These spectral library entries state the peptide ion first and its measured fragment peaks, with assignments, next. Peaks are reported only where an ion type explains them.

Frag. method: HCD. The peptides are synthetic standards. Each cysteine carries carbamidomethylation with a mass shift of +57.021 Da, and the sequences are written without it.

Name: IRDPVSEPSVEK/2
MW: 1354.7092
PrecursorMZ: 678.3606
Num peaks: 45
129.102 26 y1-H2O
130.086 17 y1-NH3
147.113 36 y1
157.097 3 int(PS-CO)
167.081 7 int(PS-H2O)
185.091 7 int(PS)
253.166 13 b2-NH3
258.144 43 y2-H2O
266.149 7 int(PVS-H2O)
270.192 11 b2
276.155 40 y2
284.160 5 int(PVS)
368.192 5 b3-NH3
375.223 15 y3
385.218 44 b3
399.212 4 b7++
413.202 15 int(PVSE)
447.738 5 b8++
462.255 6 y4
482.248 9 b9-H2O++
491.253 6 b9++
531.779 5 b10-H2O++
541.296 7 y5-H2O
553.344 4 a5
559.308 65 y5
581.340 19 b5
650.357 5 b6-H2O
668.372 13 b6
669.360 23 p-H2O++
670.339 5 y6-H2O
688.345 4 y6
769.418 19 a7
775.386 9 y7
779.403 6 b7-H2O
780.393 4 b7-NH3
797.414 100 b7
953.502 10 a9
963.488 27 b9-H2O
971.503 26 y9
981.499 37 b9
1052.573 40 a10
1080.568 35 b10
1086.528 8 y10
1181.612 12 a11
1209.610 35 b11
Confidence: firm

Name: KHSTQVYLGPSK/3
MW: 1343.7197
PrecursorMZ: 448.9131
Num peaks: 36
110.071 5 imm. H
127.087 6 int(GP-CO)
129.102 15 y1-H2O
130.086 4 y1-NH3
136.076 57 imm. Y
147.113 10 y1
155.081 7 int(GP)
185.092 4 int(PS)
216.134 4 y2-H2O
234.145 10 y2
242.113 7 int(GPS)
249.160 10 int(YL-CO)
266.161 8 b2
277.154 3 int(YL)
283.140 15 b5-NH3++
291.653 4 b5++
313.187 7 y3-H2O
331.197 37 y3
332.676 6 b6-NH3++
341.187 7 b6++
353.189 3 b3
370.208 9 y4-H2O
388.219 100 y4
422.719 3 b7++
483.292 4 y5-H2O
501.303 62 y5
564.290 6 b5-H2O
565.275 7 b5-NH3
582.299 19 b5
653.372 3 a6
663.358 4 b6-H2O
664.364 58 y6
681.368 21 b6
763.434 11 y7
827.406 3 b7-NH3
844.431 7 b7
Confidence: firm

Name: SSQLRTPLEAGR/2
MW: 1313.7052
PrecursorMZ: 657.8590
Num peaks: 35
101.071 44 imm. Q
102.054 11 imm. E
112.086 17 imm. R-NH3
129.065 13 int(AG)
147.075 13 a2
158.092 36 y1-NH3
175.071 12 b2
175.119 87 y1
183.148 12 int(PL-CO)
199.108 11 int(TP)
211.144 11 int(PL)
215.113 21 y2-NH3
232.139 11 y2
285.120 18 b3-H2O
286.149 23 y3-NH3
303.130 21 b3
303.176 100 y3
340.186 21 int(PLE)
432.219 14 y4
572.308 34 b5
642.356 86 y6
645.367 17 a6
648.851 47 p-H2O++
649.351 59 p-NH3++
673.364 19 b6
743.403 64 y7
855.503 13 a8
882.477 38 y8-NH3
883.482 41 b8
984.540 23 a9
995.564 45 y9-NH3
1012.542 70 b9
1123.626 13 y10-NH3
1140.597 17 b11
1141.596 18 b11 isotope
Confidence: firm

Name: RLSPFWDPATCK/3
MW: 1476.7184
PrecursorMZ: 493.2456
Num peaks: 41
120.081 13 imm. F
129.102 16 y1-H2O
130.086 5 y1-NH3
133.043 5 imm. C(cam)
141.102 8 int(PA-CO)
147.113 10 y1
159.092 99 imm. W
169.097 11 int(PA)
185.091 5 int(SP)
252.134 4 int(PAT-H2O)
253.165 5 b2-NH3
262.085 13 int(TC)
270.145 10 int(PAT)
270.192 8 b2
284.124 3 int(DPA)
288.644 34 y5++
290.113 4 y2-NH3
302.113 7 int(WD)
307.143 44 y2
329.229 8 a3
339.212 12 b3-H2O
340.198 3 b3-NH3
357.224 69 b3
390.179 4 y3-H2O
408.190 42 y3
430.175 10 int(PATC)
454.275 6 b4
461.216 11 y4-H2O
479.227 35 y4
546.234 3 int(PFWD)
558.269 14 y5-H2O
573.350 98 a5
576.280 100 y5
584.316 4 b5-NH3
601.345 96 b5
691.305 11 y6
759.432 15 a6
787.424 6 b6
877.381 3 y7
885.431 3 b7-NH3
902.451 20 b7
Confidence: firm

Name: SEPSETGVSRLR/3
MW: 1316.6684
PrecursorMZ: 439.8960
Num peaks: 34
112.087 4 imm. R-NH3
129.102 10 int(GV-CO)
157.097 15 int(GV)
167.081 7 int(PS-H2O)
175.119 23 y1
185.092 13 int(PS)
189.087 66 a2
217.082 29 b2
288.204 5 y2
296.124 7 b3-H2O
314.135 4 b3
318.130 2 int(SET)
344.217 5 y6++
367.872 4 y10+++
386.229 3 y7-NH3++
394.740 35 y7++
450.253 11 y8-H2O++
459.261 22 y8++
493.772 11 y9-H2O++
502.777 100 y9++
514.310 15 y4-NH3
531.333 6 y4
542.298 10 y10-H2O++
551.304 63 y10++
613.379 5 y5-NH3
670.399 16 y6-NH3
687.428 7 y6
771.447 15 y7-NH3
788.475 6 y7
899.497 3 y8-H2O
900.492 7 y8-NH3
917.513 3 y8
987.522 12 y9-NH3
1004.548 5 y9
Confidence: firm

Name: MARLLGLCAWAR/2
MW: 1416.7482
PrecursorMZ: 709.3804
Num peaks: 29
104.053 15 imm. M
112.087 21 imm. R-NH3
133.043 12 imm. C(cam)
158.092 18 y1-NH3
159.092 69 imm. W
175.091 28 a2
175.119 99 y1
203.085 24 b2
229.129 18 y2-NH3
246.156 12 y2
342.158 68 b3-NH3
359.185 36 b3
415.209 16 y3-NH3
455.245 21 b4-NH3
599.826 18 y10-NH3++
663.302 17 y5
700.870 13 p-NH3++
727.461 13 a7
755.462 22 b7
776.382 16 y6
833.407 100 y7
915.491 18 b8
946.491 74 y8
958.532 54 a9
986.528 46 b9
1059.578 59 y9
1144.605 22 a10
1172.600 16 b10
1198.649 18 y10-NH3
Confidence: firm